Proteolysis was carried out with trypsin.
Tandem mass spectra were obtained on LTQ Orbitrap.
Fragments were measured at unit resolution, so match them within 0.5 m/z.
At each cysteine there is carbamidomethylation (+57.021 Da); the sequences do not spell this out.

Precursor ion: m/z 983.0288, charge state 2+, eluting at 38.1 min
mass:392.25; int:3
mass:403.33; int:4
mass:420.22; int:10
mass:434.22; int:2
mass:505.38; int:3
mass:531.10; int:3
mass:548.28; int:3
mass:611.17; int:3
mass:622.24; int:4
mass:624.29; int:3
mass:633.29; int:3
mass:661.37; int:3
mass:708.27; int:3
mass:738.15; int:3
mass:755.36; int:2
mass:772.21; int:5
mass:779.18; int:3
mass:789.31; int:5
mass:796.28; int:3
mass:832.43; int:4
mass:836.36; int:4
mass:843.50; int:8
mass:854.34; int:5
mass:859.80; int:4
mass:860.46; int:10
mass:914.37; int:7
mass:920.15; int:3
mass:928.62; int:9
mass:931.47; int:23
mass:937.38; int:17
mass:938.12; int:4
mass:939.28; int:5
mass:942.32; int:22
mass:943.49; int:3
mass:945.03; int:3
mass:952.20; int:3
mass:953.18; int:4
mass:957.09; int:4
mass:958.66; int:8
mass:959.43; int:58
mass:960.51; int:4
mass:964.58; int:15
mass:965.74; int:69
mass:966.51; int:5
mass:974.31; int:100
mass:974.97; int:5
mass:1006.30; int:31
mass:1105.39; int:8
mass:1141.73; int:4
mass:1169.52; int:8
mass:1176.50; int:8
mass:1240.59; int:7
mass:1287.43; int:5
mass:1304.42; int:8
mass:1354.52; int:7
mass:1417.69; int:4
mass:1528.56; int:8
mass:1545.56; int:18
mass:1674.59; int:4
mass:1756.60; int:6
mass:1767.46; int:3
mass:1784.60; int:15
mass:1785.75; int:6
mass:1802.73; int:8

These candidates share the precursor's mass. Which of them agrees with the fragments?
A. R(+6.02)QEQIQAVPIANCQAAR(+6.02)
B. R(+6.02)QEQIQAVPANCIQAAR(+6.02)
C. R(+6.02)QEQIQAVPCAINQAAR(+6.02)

Option: A; peptide: R(+6.02)QEQIQAVPIANCQAAR(+6.02). In terms of matched b and y ions, the counts are 20 for A, 15 for B and 16 for C.

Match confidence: very high, 99%
Fragment matches: 974.31 -> precursor-H2O++, 959.43 -> b8, 1006.30 -> y9, 931.47 -> a8, 942.32 -> b8-NH3, 1545.56 -> y14, 1784.60 -> b16, 860.46 -> b7, 420.22 -> b3, 843.50 -> b7-NH3, 1528.56 -> y14-NH3, 1105.39 -> y10, 1176.50 -> y11, 1169.52 -> b10, 1802.73 -> y16, 1304.42 -> y12, 1240.59 -> b11, 1354.52 -> b12, 789.31 -> b6, 1287.43 -> y12-NH3, 772.21 -> b6-NH3, 832.43 -> a7, 1417.69 -> y13, 960.51 -> b8 13C, 1674.59 -> y15, 708.27 -> y6-NH3, 633.29 -> a5, 796.28 -> y7, 531.10 -> b4-NH3, 611.17 -> y5, 548.28 -> b4, 943.49 -> b8-NH3 13C, 779.18 -> y7-NH3, 661.37 -> b5